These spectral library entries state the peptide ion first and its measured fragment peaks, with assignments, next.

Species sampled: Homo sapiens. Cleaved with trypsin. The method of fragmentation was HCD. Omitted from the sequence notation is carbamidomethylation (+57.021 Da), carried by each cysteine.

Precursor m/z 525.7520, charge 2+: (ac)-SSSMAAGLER
111.057,2
116.072,2
120.082,2
129.067,4 int AG
129.103,2
130.051,11 b1
136.077,2
139.051,5
143.083,5 int AA
143.119,3 int GL-CO
147.077,3
157.062,3
158.093,3 y1-NH3
171.114,2 int GL
175.091,2 int MA-CO
175.120,27 y1
181.062,11
191.087,3 int SM-CO
194.094,2
199.073,10 b2-H2O
200.105,2 int AAG
203.086,2 int MA
213.994,4
219.081,4 int SM
222.088,3
226.119,2
240.100,7
242.098,2
250.084,23
255.021,3
258.110,10
268.095,45
269.127,5
270.094,2
276.121,3 a3
285.194,3
286.105,55 b3-H2O
287.137,5 y2-NH3
288.105,4
304.116,15 b3
304.163,7 y2
341.130,2
381.126,4
389.152,4
399.138,4
400.222,2 y3-NH3
417.147,17 b4-H2O
417.247,6 y3
435.158,9 b4
439.233,3
457.245,5 y4-NH3
470.172,2
474.271,58 y4
488.187,2 b5-H2O
506.197,5 b5
528.283,5 y5-NH3
545.308,63 y5
581.309,2
598.336,2 y6-H2O
599.321,4 y6-NH3
616.346,100 y6
747.387,28 y7
749.383,2
834.417,7 y8
How sure: 99%

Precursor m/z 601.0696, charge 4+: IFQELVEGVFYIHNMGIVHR
101.072,11 immonium Q
102.056,18 immonium E
110.072,13 immonium H
120.081,84 immonium F
129.103,9
136.076,19 immonium Y
165.102,4
175.119,17 y1
185.165,5
201.124,5 int VE-CO
211.919,12
211.926,9
229.119,7 int VE
233.165,33 a2
240.135,5
243.134,9 int EL
251.151,6 int IH
258.109,16 int QE
261.160,15 b2
276.134,11 int FQ
283.144,11 int FY-CO
286.140,9 int VEG
304.165,6 int GVF
311.139,11 int FY
312.178,9 y2
354.166,8
371.193,11 int QEL
389.218,11 b3
405.177,12 int FQE
411.247,24 y3
415.198,3
453.235,8
462.909,16 y11³⁺
482.251,41 y8²⁺
490.266,5 a4
518.262,40 b4
538.794,36 y9²⁺
551.949,5
561.283,5 int FYIH
581.352,19 y5
603.350,8 a5
617.330,6
620.325,44 y10²⁺
631.346,31 b5
675.326,3
693.859,100 y11²⁺
708.367,17
712.392,12 y6
730.415,11 b6
743.393,11 y12²⁺
763.391,5 y19³⁺
763.894,6
771.905,76 y13²⁺
826.436,31 y7
827.423,21 y14-H2O²⁺
836.426,51 y14²⁺
836.927,60 b14-NH3²⁺
885.961,16 y15²⁺
916.479,11 b8
942.500,8 y16²⁺
963.497,35 y8
1007.523,6
1076.582,11 y9
1239.639,6 y10
How sure: 99%

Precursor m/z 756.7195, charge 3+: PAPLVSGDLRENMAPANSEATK
129.103,8 y1-H2O
141.103,31 a2
147.113,7 y1
169.098,32 b2
183.150,55 int PL-CO
202.083,11 int NS
211.145,54 int PL
218.150,4
248.161,9 y2
266.151,7 b3
282.181,2 int APL
283.141,4 int PAN
294.952,9
298.141,2
310.213,19 int PLV
319.197,10 y3
379.237,15 b4
409.208,4 y8²⁺
444.244,15
478.302,9 b5
483.033,3
541.286,4
553.089,4
556.269,3
561.151,3
569.299,9 int PLVSGD
572.299,3
584.077,11
607.306,2
612.073,8
612.386,9
642.328,8
642.827,11
649.321,7 y6
653.283,2
692.363,4
693.354,3
700.686,33 y20³⁺
701.019,50 y20³⁺ 13C
713.112,4
713.433,20
728.413,2
737.379,4 b8
766.381,37 y14²⁺
806.906,4
817.408,44 y8
823.896,4 y15²⁺
852.412,18 y16²⁺
887.408,4 y17-NH3²⁺
888.438,10 y9
895.923,76 y17²⁺
945.458,100 y18²⁺
974.437,9
977.493,11
1002.001,19 y19²⁺
1003.487,8
1050.528,54 y20²⁺
1086.035,3
1086.549,10
1283.652,4
1285.662,3
1475.659,3
1826.177,3
2003.883,3
How sure: 99%

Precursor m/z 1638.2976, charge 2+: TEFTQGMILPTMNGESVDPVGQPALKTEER
175.118,10 y1
231.096,2 b2
304.160,8 y2
317.128,2 int QGM
430.208,2 int QGMI
433.200,2 y3
534.250,12 y4
607.273,2 b5
630.251,2 int PTMNGE
646.277,4 b6-H2O
662.344,12 y5
664.293,2 b6
719.333,2
760.299,2
767.326,2
775.425,5 y6
777.311,8 b7-H2O
795.332,13 b7
863.401,2
880.408,2
890.408,11 b8-H2O
908.414,21 b8
931.379,23
943.516,38 y8
976.494,2
1003.493,10 b9-H2O
1021.496,17 b9
1044.462,9
1071.565,4 y9
1128.036,6 y21²⁺
1128.580,26 y10
1184.595,3 y22²⁺
1185.085,8
1185.572,5
1241.620,5
1306.651,2 y24²⁺
1324.718,100 y12
1327.696,2
1336.135,6
1336.679,2
1439.734,7 y13
1440.767,8
1464.685,2 b13
1523.738,4
1524.214,5
1543.177,2
1547.672,2
1616.255,4
1625.822,6 y15
1629.290,2 parent-H2O²⁺
1629.770,15 parent-NH3²⁺
1631.734,2
1640.718,3
1811.891,2 y17
1926.936,3
1935.886,2
1951.909,8 b18
2238.041,2 y21-NH3
2239.043,4 y21-NH3 13C
2255.087,21 y21
2335.061,2
2368.141,5 y22
2369.108,6
2949.460,2
How sure: 99%

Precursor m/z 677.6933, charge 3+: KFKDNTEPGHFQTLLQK
101.071,9 immonium Q
101.108,4 a1
110.071,15 immonium H
120.081,7 immonium F
129.102,72 y1-H2O
130.086,10 y1-NH3
137.116,5
147.113,20 y1
185.127,5
231.150,6
240.134,7
242.150,4 int LQ
257.161,8 y2-H2O
258.143,17 y2-NH3
275.170,10 y2
276.171,11 b2
388.255,9 y3
404.265,4 b3
501.343,3 y4
505.245,4
507.790,11 y8²⁺
563.785,6
577.781,11 b10²⁺
584.826,25 y10²⁺
585.972,5 y15³⁺
602.388,4 y5
634.995,5 y16³⁺
637.317,4
651.313,6 b11²⁺
671.687,4 parent-H2O³⁺
672.018,20 parent-NH3³⁺
679.378,100
710.334,14
713.417,4 y6-NH3
715.342,6 b12²⁺
730.448,10 y6
756.878,9
757.364,6 b13-NH3²⁺
765.874,7 b13²⁺
766.368,9
805.397,4 y14-H2O²⁺
805.906,7 y14-H2O²⁺ 13C
808.411,4
813.405,7 b14-H2O²⁺
813.908,8 b14-NH3²⁺
814.406,12 y14²⁺
822.413,14 b14²⁺
846.394,4 b7-NH3
863.426,16 b7
865.440,5
869.945,4 b15-H2O²⁺
870.449,7 b15-NH3²⁺
877.510,14 y7
878.454,14 y15²⁺
878.953,25 b15²⁺
880.443,4
887.935,4
894.478,5
934.969,4
942.982,6 b16²⁺
943.487,9 y16-NH3²⁺
951.992,14 y16²⁺
1017.497,5 b9
1168.650,11 y10
How sure: 99%